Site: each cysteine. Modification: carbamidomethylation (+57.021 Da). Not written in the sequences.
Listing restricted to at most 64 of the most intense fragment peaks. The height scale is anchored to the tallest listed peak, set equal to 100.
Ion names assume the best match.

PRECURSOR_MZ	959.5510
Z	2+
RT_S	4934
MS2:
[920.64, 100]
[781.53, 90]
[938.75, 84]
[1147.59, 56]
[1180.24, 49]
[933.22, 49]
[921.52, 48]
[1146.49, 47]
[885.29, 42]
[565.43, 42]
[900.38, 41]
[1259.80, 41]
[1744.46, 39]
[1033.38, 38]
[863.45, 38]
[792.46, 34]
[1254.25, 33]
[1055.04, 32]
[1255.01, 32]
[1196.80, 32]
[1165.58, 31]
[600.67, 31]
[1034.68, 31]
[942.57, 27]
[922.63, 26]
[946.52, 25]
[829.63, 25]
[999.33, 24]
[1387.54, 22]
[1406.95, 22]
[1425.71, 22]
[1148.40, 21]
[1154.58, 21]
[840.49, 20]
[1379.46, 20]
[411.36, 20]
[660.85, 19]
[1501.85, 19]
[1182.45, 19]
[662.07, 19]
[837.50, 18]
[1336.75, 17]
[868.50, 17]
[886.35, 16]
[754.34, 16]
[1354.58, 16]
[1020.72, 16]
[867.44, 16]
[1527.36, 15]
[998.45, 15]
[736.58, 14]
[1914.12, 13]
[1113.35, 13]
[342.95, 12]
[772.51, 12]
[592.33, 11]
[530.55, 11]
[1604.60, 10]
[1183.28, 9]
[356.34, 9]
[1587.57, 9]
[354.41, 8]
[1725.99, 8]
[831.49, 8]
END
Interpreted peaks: y5 (565.43), y8 (792.46), y9 (863.45), y10 (920.64), y11 (1033.38), y12 (1146.49), y13 (1259.80), y17^2 (837.50), b8 (772.51), b9 (885.29), b10 (998.45), b13^2 (592.33), b8-H2O (754.34), b9-H2O (867.44), b9-NH3 (868.50), b15-NH3 (1336.75), b16-H2O (1406.95), b19-H2O (1725.99), b9 M+1 (886.35), y10 M+1 (921.52)
Top hit: GMGTALKLLLGAGAVAYGVR (probable, 90%)
Modifications: none | Precursor mass error: +0.2 ppm | Cleavages seen: 9 of 19 | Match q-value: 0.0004 | Protein: Prohibitin-2 (PHB2, Q99623) | Position in protein: 18-37 | Organism: Homo sapiens | Neutral mass: 1917.087 Da | Residues whose order the peaks leave open: G1-G3, T4-K7, A14-V15, A16-R20

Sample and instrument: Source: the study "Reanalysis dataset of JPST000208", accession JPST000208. Taxonomy: Homo sapiens. Recorded for this sample: material: cultured cells; health: colorectal cancer; mixed cell lines: SW480 (non-metastatic) and SW620 (metastatic). The peptides result from digestion with trypsin. Tandem mass spectra were obtained on LTQ Orbitrap Velos. Fragment tolerance: 0.5 m/z.